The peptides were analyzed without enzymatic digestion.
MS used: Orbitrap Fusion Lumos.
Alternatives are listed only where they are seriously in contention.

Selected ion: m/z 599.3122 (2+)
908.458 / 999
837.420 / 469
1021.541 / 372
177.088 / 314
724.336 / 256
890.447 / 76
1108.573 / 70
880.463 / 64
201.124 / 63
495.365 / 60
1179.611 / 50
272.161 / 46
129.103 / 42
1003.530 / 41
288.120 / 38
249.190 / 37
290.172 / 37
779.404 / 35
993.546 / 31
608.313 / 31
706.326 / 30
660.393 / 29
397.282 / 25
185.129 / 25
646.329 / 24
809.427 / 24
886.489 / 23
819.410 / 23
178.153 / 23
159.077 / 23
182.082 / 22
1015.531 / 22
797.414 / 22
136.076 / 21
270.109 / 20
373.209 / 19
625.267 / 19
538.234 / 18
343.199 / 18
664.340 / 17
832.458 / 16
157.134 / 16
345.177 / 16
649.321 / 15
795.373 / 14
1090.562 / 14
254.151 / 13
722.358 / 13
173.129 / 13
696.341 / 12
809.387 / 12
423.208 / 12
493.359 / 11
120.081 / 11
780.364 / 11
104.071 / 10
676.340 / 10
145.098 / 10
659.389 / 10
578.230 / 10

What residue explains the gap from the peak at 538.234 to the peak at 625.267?
The interval measures 87.033 and matches serine (S), residue mass 87.032.

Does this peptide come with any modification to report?
No modification to report.

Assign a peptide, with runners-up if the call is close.
1. KMYDSVLALSA [0.99]

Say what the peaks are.
immonium Y 136.08, LA-CO internal 157.13, y(2)-H2O+ 159.08, LS-CO internal 173.13, y(2)+ 177.09, LA internal 185.13, LS internal 201.12, y(3)-H2O+ 272.16, y(3)+ 290.17, y(4)-H2O+ 343.20, VLAL internal 397.28, b(3)+ 423.21, b(4)+ 538.23, b(5)+ 625.27, y(7)+ 660.39, a(6)+ 696.34, b(6)-H2O+ 706.33, b(6)+ 724.34, a(7)+ 809.43, b(7)-H2O+ 819.41, b(7)+ 837.42, a(8)+ 880.46, b(8)-H2O+ 890.45, b(8)+ 908.46, a(9)+ 993.55, b(9)-H2O+ 1003.53, b(9)+ 1021.54, b(10)-H2O+ 1090.56, b(10)+ 1108.57

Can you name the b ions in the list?
b3, b4, b5, b6, b7, b8, b9 and b10.

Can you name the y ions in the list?
y2, y3 and y7.